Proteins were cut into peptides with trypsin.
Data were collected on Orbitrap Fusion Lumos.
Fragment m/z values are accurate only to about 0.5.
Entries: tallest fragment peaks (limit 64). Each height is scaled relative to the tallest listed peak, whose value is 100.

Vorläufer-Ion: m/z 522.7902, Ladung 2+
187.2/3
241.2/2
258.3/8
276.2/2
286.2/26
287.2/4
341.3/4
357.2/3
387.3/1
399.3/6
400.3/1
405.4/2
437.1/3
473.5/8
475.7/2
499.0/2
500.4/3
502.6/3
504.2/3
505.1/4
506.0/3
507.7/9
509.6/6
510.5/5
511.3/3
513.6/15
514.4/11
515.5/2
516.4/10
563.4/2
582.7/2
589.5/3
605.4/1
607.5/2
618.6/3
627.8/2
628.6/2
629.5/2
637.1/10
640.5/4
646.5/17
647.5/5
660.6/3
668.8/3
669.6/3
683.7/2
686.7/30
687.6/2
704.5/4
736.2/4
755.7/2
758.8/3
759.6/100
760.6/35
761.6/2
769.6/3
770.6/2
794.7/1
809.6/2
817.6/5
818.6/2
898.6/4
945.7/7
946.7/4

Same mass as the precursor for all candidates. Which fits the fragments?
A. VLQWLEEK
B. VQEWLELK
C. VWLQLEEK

The peptide is VWLQLEEK (C). The counts of b and y ions that match are 9 for A, 6 for B and 11 for C.

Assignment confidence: secure, 99%
Labelled peaks: 276.2 = y2, 405.4 = y3, 646.5 = y5, 759.6 = y6, 945.7 = y7, 473.5 = y7++, 286.2 = b2, 399.3 = b3, 640.5 = b5, 769.6 = b6, 898.6 = b7, 500.4 = y4-H2O, 258.3 = a2 or y2-H2O, 400.3 = b3 13C, 647.5 = y5 13C, 760.6 = y6 13C, 770.6 = b6 13C, 946.7 = y7 13C